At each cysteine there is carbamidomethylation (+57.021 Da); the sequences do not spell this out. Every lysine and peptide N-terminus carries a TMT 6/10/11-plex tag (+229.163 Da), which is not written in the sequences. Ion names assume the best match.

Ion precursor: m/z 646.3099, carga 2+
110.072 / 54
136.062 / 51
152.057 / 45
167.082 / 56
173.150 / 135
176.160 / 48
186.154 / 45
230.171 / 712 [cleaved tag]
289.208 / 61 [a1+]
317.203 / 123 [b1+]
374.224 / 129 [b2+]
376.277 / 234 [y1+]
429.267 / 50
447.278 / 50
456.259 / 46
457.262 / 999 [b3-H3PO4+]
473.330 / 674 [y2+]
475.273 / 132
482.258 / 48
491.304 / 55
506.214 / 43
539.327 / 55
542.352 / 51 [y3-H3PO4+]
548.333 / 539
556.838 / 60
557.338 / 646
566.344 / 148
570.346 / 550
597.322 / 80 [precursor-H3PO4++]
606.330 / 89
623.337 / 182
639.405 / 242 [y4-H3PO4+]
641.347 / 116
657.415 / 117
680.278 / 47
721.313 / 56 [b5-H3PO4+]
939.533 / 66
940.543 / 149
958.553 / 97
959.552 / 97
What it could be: {"SGT[Phospho]PS[Phospho]PK": 0.99}
Formula: C44[13C]8H90N10[15N]2O21P2; Theoretical neutral mass: 1290.6028 Da; Explained intensity: 47%; Bonds covered: 4 of 6; Taxon: Mus musculus; Observed mass: 1290.605 Da; Stretches of unproven order: T3-S5

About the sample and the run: Origin (species): Mus musculus. Recorded for this sample: strain: C57BL/6J; material: pancreatic islets.